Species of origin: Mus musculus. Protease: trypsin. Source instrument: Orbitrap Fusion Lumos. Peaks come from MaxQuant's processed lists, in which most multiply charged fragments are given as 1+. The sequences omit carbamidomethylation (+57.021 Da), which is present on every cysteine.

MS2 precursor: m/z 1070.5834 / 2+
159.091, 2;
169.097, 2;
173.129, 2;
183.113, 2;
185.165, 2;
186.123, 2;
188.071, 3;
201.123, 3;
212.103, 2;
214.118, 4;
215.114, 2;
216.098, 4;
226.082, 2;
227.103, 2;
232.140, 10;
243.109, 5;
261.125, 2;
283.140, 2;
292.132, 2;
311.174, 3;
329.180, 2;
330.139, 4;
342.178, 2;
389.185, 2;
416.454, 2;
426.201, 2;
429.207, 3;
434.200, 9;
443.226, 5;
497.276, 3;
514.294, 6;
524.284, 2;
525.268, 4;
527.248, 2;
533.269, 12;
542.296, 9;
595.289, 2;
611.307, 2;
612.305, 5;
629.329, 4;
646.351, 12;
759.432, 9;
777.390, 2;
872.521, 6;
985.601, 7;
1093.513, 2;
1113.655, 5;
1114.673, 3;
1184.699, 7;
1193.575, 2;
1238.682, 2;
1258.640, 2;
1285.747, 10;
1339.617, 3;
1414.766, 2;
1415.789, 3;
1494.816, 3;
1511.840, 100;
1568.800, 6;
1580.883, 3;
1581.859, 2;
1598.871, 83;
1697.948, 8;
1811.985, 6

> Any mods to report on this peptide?
No reportable modification.

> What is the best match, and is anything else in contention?
LSQNVSPETAQLLLIVSDGR (0.99)

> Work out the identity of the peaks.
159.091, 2 [?];
169.097, 2 [?];
173.129, 2 [a_2];
183.113, 2 [b_2-H2O];
185.165, 2 [?];
186.123, 2 [int NV-CO];
188.071, 3 [?];
201.123, 3 [b_2];
212.103, 2 [?];
214.118, 4 [int NV];
215.114, 2 [y_2-NH3];
216.098, 4 [int SQ];
226.082, 2 [?];
227.103, 2 [int PE];
232.140, 10 [y_2];
243.109, 5 [int QN];
261.125, 2 [?];
283.140, 2 [?];
292.132, 2 [?];
311.174, 3 [b_3-H2O];
329.180, 2 [b_3];
330.139, 4 [y_3-NH3];
342.178, 2 [int QNV];
389.185, 2 [?];
416.454, 2 [?];
426.201, 2 [b_4-NH3];
429.207, 3 [int SQNV];
434.200, 9 [y_4];
443.226, 5 [b_4];
497.276, 3 [?];
514.294, 6 [?];
524.284, 2 [b_5-H2O];
525.268, 4 [b_5-NH3];
527.248, 2 [int PETAQ];
533.269, 12 [y_5];
542.296, 9 [b_5];
595.289, 2 [?];
611.307, 2 [b_6-H2O];
612.305, 5 [b_6-NH3];
629.329, 4 [b_6];
646.351, 12 [y_6];
759.432, 9 [y_7];
777.390, 2 [?];
872.521, 6 [y_8];
985.601, 7 [y_9];
1093.513, 2 [?];
1113.655, 5 [y_10];
1114.673, 3 [?];
1184.699, 7 [y_11];
1193.575, 2 [?];
1238.682, 2 [?];
1258.640, 2 [?];
1285.747, 10 [y_12];
1339.617, 3 [?];
1414.766, 2 [?];
1415.789, 3 [?];
1494.816, 3 [b_14];
1511.840, 100 [y_14];
1568.800, 6 [?];
1580.883, 3 [y_15-H2O];
1581.859, 2 [y_15-NH3];
1598.871, 83 [y_15];
1697.948, 8 [y_16];
1811.985, 6 [y_17]